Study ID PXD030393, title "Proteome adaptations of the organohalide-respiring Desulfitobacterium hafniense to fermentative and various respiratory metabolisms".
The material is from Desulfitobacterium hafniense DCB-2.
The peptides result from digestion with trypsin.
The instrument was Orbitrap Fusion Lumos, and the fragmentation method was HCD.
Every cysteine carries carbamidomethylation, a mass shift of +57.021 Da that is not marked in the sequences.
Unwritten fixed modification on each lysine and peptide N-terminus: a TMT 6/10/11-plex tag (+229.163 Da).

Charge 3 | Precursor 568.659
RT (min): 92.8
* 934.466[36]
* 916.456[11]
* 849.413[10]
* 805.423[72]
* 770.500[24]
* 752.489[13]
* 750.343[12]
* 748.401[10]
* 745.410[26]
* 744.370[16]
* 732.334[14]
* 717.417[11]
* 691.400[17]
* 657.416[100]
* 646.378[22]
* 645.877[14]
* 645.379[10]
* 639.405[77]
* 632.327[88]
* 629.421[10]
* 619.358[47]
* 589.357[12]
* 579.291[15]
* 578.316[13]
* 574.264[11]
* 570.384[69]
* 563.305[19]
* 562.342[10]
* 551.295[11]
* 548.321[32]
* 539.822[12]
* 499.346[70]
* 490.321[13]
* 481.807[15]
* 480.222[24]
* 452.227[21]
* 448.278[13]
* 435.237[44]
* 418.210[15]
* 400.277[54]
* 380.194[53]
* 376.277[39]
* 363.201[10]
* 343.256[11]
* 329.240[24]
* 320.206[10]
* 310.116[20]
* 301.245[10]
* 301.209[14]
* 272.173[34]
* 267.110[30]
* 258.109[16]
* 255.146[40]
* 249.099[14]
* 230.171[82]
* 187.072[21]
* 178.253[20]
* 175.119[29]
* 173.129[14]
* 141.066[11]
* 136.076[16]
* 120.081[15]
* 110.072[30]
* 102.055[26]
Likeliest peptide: VAVASLEGEAIYPR (prob. 99%)
Theoretical neutral mass: 1702.9457 Da; Intensity explained: 58%; Cleavages seen: 13 of 13; Source protein: Transcriptional regulator, LysR family (Dhaf_2038, B8FRG0); Location: 120-133; Observed mass: 1702.955 Da; Order not fixed by the main ion series: none
Peaks accounted for:
* 934.466[36] = y8
* 916.456[11] = y8-H2O
* 849.413[10] = n/a
* 805.423[72] = y7
* 770.500[24] = b6
* 752.489[13] = b6-H2O
* 750.343[12] = n/a
* 748.401[10] = y6
* 745.410[26] = n/a
* 744.370[16] = n/a
* 732.334[14] = n/a
* 717.417[11] = n/a
* 691.400[17] = n/a
* 657.416[100] = b5
* 646.378[22] = n/a
* 645.877[14] = n/a
* 645.379[10] = n/a
* 639.405[77] = b5-H2O
* 632.327[88] = n/a
* 629.421[10] = a5
* 619.358[47] = y5
* 589.357[12] = n/a
* 579.291[15] = n/a
* 578.316[13] = n/a
* 574.264[11] = n/a
* 570.384[69] = b4
* 563.305[19] = n/a
* 562.342[10] = n/a
* 551.295[11] = n/a
* 548.321[32] = y4
* 539.822[12] = n/a
* 499.346[70] = b3
* 490.321[13] = n/a
* 481.807[15] = n/a
* 480.222[24] = n/a
* 452.227[21] = n/a
* 448.278[13] = n/a
* 435.237[44] = y3
* 418.210[15] = y3-NH3
* 400.277[54] = b2
* 380.194[53] = n/a
* 376.277[39] = n/a
* 363.201[10] = n/a
* 343.256[11] = n/a
* 329.240[24] = b1
* 320.206[10] = n/a
* 310.116[20] = n/a
* 301.245[10] = a1
* 301.209[14] = n/a
* 272.173[34] = y2
* 267.110[30] = n/a
* 258.109[16] = GEA internal
* 255.146[40] = y2-NH3
* 249.099[14] = n/a
* 230.171[82] = cleaved tag
* 187.072[21] = EG internal
* 178.253[20] = n/a
* 175.119[29] = y1
* 173.129[14] = n/a
* 141.066[11] = n/a
* 136.076[16] = imm Y
* 120.081[15] = n/a
* 110.072[30] = n/a
* 102.055[26] = imm E